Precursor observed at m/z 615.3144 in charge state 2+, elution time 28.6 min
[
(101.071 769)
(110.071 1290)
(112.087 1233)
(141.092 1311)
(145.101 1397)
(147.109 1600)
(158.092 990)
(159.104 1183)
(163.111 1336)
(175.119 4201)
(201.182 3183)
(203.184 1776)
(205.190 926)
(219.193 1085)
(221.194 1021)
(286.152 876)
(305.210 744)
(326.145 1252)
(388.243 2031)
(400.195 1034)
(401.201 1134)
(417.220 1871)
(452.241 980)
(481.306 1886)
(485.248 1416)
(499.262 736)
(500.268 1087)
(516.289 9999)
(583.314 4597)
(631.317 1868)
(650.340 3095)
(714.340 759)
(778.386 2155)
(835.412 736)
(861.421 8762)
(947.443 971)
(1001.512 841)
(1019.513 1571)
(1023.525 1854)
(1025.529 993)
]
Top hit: [iTRAQ8plex]-M[Oxidation]FDVGGQR
How sure: 99%
Next best: none
Mass error: -2.8 ppm
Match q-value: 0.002
Observed mass: 1228.614 Da
Order taken from the database: G5-Q7
Peak identities:
y1	175.119
y4	417.220
y5	516.289
y6	631.317
y7	778.386
b3	714.340
y1-NH3	158.092
y2-NH3	286.152
y4-NH3	400.195
y5-NH3	499.262
precursor-CH4SO^2+	583.314
imm Q	101.071
imm R-NH3	112.087

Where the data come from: The biological source of the sample is Capra hircus. The sample: strain: Anhui white goat; material: ovary; itraq mix: prepubertal and pubertal ovaries. The enzyme used for digestion was trypsin. Acquisition was done on Q Exactive HF.